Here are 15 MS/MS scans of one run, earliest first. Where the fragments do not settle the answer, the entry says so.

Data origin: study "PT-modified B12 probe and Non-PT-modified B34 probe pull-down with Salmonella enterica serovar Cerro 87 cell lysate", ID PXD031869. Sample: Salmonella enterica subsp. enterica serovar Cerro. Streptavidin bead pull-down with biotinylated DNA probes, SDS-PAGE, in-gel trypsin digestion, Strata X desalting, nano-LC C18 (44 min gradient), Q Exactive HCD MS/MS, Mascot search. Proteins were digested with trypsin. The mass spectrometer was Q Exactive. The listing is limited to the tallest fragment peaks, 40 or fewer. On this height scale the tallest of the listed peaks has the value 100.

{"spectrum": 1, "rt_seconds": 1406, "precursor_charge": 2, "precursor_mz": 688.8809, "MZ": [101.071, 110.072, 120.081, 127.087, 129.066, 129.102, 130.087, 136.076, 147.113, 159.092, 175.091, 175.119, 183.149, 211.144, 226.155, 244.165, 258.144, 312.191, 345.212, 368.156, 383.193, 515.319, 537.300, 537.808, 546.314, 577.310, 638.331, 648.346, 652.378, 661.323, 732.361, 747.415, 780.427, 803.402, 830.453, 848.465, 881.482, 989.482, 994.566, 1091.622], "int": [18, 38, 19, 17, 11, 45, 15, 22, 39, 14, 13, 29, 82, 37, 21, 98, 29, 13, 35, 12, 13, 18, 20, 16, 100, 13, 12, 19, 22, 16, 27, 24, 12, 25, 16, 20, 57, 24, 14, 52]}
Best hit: N(+0.98)GLPITQHAVTPK
P(correct): 0.95
Molecular formula: C61H101N17O19; Calculated monoisotopic mass: 1375.7460 Da; Cleavages seen: 8 of 12; Taxon: Salmonella enterica
Assigned peaks: 147.11 y1; 244.17 y2; 345.21 y3; 515.32 y5; 652.38 y6; 881.48 y8; 994.57 y9; 1091.62 y10; 546.31 y10++; 383.19 b4; 129.10 y1-H2O; 130.09 y1-NH3; 226.16 y2-H2O; 258.14 a3; 183.15 internal LP-CO; 211.14 internal LP; 312.19 internal PIT; 577.31 internal PITQH; 648.35 internal PITQHA; 101.07 imm(Q); 110.07 imm(H)

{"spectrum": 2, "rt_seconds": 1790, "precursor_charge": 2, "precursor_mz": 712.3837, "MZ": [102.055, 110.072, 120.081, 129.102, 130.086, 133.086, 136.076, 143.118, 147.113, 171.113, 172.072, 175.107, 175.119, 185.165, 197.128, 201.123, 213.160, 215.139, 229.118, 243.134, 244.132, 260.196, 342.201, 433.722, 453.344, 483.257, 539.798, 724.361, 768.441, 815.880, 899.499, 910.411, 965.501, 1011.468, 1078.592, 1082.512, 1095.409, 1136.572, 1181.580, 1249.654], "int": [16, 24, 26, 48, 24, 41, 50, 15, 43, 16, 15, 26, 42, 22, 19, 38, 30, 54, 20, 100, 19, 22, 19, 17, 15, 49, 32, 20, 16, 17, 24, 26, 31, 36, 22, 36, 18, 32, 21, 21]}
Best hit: no confident match

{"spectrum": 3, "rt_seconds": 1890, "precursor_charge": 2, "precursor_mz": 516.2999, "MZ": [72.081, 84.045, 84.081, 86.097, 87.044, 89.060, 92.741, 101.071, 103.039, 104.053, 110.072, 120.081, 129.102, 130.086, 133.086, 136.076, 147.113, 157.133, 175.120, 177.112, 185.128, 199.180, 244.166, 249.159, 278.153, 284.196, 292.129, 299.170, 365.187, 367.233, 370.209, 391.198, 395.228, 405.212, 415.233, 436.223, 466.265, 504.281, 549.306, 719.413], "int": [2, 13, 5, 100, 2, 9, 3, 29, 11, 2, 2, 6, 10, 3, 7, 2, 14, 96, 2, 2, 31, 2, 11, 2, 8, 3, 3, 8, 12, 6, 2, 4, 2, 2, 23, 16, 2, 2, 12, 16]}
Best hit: AIQGIIASMK
P(correct): 0.99
Molecular formula: C45H82N12O13S; Calculated monoisotopic mass: 1030.5845 Da; Cleavages seen: 8 of 9
Assigned peaks: 147.11 y1; 278.15 y2; 365.19 y3; 436.22 y4; 549.31 y5; 719.41 y7; 185.13 b2; 370.21 b4; 129.10 y1-H2O; 130.09 y1-NH3; 415.23 y8-H2O++; 466.27 b5-NH3; 157.13 a2; 284.20 internal GII; 299.17 internal IQG; 84.05 imm(Q-NH3); 84.08 imm(K-NH3); 86.10 imm(L/I); 101.07 imm(Q); 104.05 imm(M)

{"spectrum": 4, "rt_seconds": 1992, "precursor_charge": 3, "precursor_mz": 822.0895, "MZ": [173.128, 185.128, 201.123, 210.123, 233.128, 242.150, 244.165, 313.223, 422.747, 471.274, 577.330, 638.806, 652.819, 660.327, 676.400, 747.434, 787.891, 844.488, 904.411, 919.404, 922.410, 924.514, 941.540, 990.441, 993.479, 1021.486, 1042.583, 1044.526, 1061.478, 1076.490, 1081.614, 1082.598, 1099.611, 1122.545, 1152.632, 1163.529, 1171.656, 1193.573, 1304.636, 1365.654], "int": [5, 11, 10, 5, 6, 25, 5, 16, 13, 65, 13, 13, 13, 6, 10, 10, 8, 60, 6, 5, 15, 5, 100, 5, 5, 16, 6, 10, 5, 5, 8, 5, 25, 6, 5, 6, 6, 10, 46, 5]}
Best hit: no confident match

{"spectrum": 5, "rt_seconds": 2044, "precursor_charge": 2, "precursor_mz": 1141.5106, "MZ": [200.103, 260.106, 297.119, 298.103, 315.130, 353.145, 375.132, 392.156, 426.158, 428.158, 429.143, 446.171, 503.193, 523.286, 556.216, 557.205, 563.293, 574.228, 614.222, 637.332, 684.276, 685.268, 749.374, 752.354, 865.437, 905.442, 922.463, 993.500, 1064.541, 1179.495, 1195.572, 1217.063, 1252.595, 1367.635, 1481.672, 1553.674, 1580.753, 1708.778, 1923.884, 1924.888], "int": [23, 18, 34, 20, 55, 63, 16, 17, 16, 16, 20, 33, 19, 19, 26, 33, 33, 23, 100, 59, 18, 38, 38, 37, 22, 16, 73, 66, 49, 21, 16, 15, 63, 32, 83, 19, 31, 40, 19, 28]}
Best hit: ADATPATTSSSIADEDWPAYGR
P(correct): 0.45
Lower-ranked matches: TDATPAATSSSIADEDWPAYGR (0.05); ADTTPAATSSSIADEDWPAYGR (0.05)
Assigned peaks, taking the likeliest candidate: 563.29 y5; 749.37 y6; 1179.50 y10; 1553.67 y14; 1923.88 y18; 1924.89 y18 M+1

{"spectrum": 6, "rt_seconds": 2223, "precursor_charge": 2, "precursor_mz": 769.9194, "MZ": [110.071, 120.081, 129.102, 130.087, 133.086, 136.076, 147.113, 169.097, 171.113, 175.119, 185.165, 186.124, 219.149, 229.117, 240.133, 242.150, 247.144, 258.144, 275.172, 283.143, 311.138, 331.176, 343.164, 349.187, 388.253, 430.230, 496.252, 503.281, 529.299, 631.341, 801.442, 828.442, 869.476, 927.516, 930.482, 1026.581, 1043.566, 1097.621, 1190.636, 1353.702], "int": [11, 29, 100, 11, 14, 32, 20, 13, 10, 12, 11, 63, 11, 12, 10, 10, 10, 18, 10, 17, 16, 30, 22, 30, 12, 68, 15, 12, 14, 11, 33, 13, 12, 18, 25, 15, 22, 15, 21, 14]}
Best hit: LDNVAVVAIDVPGEK
P(correct): 0.90
Molecular formula: C68H115N17O23; Calculated monoisotopic mass: 1537.8352 Da; Cleavages seen: 9 of 14
Assigned peaks: 147.11 y1; 430.23 y4; 529.30 y5; 828.44 y8; 927.52 y9; 1026.58 y10; 1097.62 y11; 229.12 b2; 343.16 b3; 129.10 y1-H2O; 130.09 y1-NH3; 258.14 y2-H2O

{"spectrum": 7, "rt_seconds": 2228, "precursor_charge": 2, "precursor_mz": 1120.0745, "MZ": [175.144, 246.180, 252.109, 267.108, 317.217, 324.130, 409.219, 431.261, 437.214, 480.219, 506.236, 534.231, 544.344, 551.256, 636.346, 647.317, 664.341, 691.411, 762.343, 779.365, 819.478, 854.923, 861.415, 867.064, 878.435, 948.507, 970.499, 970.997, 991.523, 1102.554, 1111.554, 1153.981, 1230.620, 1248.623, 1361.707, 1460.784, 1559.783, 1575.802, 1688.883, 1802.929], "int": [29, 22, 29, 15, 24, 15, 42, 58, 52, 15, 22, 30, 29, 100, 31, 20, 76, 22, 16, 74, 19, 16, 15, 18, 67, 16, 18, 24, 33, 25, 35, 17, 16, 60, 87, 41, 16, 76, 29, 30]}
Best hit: unknown

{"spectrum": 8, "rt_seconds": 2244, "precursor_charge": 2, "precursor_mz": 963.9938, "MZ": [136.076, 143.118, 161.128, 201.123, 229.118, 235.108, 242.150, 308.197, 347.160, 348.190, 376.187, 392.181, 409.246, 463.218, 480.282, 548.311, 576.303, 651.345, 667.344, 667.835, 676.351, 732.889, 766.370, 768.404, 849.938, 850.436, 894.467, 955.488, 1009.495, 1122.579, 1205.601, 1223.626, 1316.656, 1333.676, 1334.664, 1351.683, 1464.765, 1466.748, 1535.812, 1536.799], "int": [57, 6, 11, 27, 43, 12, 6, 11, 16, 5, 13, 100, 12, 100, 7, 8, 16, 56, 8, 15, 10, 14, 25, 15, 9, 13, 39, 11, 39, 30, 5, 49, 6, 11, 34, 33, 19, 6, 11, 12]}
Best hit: no peptide assigned

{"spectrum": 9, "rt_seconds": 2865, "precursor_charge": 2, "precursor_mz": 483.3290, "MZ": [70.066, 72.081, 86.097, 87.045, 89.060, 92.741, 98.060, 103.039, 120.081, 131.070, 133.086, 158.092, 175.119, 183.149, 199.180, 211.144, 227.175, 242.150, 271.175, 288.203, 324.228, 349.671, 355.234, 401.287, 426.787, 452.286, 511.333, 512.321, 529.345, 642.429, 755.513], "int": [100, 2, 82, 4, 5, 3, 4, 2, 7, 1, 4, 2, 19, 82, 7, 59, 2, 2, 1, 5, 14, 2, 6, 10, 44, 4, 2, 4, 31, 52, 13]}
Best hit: LPLIQLLR
P(correct): 0.99
Molecular formula: C46H84N12O10; Calculated monoisotopic mass: 964.6433 Da; Cleavages seen: 7 of 7
Assigned peaks: 175.12 y1; 288.20 y2; 401.29 y3; 529.35 y4; 642.43 y5; 755.51 y6; 426.79 y7++; 211.14 b2; 324.23 b3; 158.09 y1-NH3; 271.18 y2-NH3; 511.33 y4-H2O; 512.32 y4-NH3; 183.15 a2; 199.18 internal LI-CO; 227.18 internal LI; 242.15 internal IQ; 355.23 internal LIQ; 452.29 internal PLIQ; 70.07 imm(P); 86.10 imm(L/I)

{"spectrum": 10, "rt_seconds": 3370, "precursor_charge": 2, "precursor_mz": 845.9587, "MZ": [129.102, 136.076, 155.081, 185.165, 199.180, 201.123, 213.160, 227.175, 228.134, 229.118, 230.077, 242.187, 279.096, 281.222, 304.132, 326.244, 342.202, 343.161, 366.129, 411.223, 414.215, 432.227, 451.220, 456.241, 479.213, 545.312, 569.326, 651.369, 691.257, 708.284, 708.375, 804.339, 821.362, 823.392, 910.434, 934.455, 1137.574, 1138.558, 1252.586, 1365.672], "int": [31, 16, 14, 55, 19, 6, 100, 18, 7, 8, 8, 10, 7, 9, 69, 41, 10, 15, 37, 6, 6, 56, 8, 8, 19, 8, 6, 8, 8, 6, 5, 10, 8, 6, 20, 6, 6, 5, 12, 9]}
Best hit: VLLLDNLSDYIKPGM
P(correct): 0.99
Molecular formula: C77H127N17O23S; Calculated monoisotopic mass: 1689.9011 Da; Cleavages seen: 8 of 14
Assigned peaks: 304.13 y3; 432.23 y4; 545.31 y5; 708.38 y6; 910.43 y8; 1252.59 y11; 1365.67 y12; 213.16 b2; 326.24 b3; 414.22 y4-H2O; 651.37 b6-NH3; 185.17 a2; 155.08 internal PG; 199.18 internal LL-CO; 201.12 internal LS; 227.18 internal LL; 228.13 internal NL; 229.12 internal LD; 230.08 internal DN; 242.19 internal IK; 279.10 internal DY; 342.20 internal LLD; 343.16 internal LDN; 366.13 internal SDY; 479.21 internal LSDY; 136.08 imm(Y)

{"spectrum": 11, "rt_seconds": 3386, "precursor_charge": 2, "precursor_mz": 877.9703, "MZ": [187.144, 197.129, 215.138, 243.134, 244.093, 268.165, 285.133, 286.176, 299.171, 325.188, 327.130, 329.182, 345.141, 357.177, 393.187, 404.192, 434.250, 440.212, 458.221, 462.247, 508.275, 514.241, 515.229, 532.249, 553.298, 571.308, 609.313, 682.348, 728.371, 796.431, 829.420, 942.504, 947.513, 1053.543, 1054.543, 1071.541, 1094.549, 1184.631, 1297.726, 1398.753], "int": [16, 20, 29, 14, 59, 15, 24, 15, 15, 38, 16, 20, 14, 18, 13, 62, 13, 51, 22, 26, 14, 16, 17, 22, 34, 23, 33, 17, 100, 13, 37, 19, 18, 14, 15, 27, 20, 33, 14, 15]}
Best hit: GDALTLLELTPVQHFT
P(correct): 0.99
Molecular formula: C80H127N19O25; Calculated monoisotopic mass: 1753.9251 Da; Cleavages seen: 10 of 15; Taxon: Salmonella enterica
Assigned peaks: 404.19 y3; 532.25 y4; 728.37 y6; 829.42 y7; 942.50 y8; 1071.54 y9; 1184.63 y10; 1297.73 y11; 1398.75 y12; 244.09 b3; 357.18 b4; 458.22 b5; 571.31 b6; 514.24 y4-H2O; 515.23 y4-NH3; 1053.54 y9-H2O; 440.21 b5-H2O; 553.30 b6-H2O; 329.18 a4; 187.14 internal LT-CO; 197.13 internal PV; 215.14 internal LT; 243.13 internal LE; 268.17 internal ALT-H2O; 285.13 internal HF; 286.18 internal ALT; 325.19 internal PVQ; 462.25 internal PVQH; 609.31 internal PVQHF; 1054.54 y9-H2O M+1

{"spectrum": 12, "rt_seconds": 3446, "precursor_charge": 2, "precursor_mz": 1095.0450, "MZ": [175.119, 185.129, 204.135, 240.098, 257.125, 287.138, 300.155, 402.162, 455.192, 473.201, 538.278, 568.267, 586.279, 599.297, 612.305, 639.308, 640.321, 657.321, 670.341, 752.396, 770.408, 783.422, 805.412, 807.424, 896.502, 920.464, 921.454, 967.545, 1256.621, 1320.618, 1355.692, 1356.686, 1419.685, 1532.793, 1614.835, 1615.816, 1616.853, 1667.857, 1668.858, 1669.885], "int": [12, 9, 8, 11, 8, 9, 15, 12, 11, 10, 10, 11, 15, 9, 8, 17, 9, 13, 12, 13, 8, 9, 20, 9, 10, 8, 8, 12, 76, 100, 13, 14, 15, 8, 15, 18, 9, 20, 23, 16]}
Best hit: QQLDGELEEIINPFDLEGK with an M+2 precursor
P(correct): 0.55
Assigned peaks: 204.14 y2; 805.41 y7; 257.13 b2; 240.10 b2-NH3

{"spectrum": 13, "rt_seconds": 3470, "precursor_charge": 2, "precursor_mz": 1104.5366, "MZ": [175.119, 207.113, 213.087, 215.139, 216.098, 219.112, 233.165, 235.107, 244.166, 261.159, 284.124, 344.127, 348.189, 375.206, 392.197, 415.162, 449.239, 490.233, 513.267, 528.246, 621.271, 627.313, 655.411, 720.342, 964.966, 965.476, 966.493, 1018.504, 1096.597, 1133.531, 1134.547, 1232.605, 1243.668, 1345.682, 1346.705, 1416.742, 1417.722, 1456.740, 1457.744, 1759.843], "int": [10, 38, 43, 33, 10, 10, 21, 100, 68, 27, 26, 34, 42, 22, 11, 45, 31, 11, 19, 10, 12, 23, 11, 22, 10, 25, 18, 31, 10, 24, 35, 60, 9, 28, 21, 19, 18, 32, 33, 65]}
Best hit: YALTPDMAIVDANLVMDMPK
P(correct): 0.99
Molecular formula: C97H158N22O30S3; Calculated monoisotopic mass: 2207.0676 Da; Cleavages seen: 12 of 19
Assigned peaks: 244.17 y2; 375.21 y3; 490.23 y4; 621.27 y5; 720.34 y6; 1018.50 y9; 1133.53 y10; 1232.61 y11; 1345.68 y12; 1759.84 y16; 235.11 b2; 348.19 b3; 449.24 b4; 207.11 a2; 213.09 internal PD; 215.14 internal LT; 344.13 internal PDM; 415.16 internal PDMA; 528.25 internal PDMAI; 627.31 internal PDMAIV

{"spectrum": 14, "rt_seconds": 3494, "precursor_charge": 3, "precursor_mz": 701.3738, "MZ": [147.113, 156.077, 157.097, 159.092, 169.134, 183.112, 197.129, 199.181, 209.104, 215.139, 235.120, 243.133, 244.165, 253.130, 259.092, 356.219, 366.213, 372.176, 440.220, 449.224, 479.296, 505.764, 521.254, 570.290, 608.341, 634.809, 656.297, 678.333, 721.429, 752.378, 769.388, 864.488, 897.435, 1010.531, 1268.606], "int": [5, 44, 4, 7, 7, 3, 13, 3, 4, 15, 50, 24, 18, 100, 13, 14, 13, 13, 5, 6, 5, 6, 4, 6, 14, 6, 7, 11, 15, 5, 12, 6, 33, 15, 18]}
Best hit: TTNTHTLQIEEILELLPH
P(correct): 0.99
Molecular formula: C93H152N24O31; Calculated monoisotopic mass: 2101.1055 Da; Cleavages seen: 12 of 17
Assigned peaks: 156.08 y1; 253.13 y2; 366.21 y3; 479.30 y4; 608.34 y5; 721.43 y6; 656.30 b6; 769.39 b7; 897.44 b8; 449.22 b8++; 1010.53 b9; 505.76 b9++; 570.29 b10++; 1268.61 b11; 634.81 b11++; 235.12 y2-H2O; 440.22 b8-H2O++; 197.13 internal TL-H2O; 215.14 internal TL; 243.13 internal IE; 259.09 internal EE; 356.22 internal EIL; 372.18 internal IEE

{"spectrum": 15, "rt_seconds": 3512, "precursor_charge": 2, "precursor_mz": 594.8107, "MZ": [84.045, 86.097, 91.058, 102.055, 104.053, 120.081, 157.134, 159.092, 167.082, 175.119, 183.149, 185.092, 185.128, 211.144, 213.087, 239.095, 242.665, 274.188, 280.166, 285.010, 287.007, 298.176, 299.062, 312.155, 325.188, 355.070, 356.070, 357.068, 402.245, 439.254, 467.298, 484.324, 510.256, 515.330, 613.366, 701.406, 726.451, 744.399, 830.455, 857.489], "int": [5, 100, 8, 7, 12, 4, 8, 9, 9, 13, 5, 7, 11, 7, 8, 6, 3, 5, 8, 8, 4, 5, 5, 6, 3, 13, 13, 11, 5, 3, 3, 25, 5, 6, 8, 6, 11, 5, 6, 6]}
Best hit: unassigned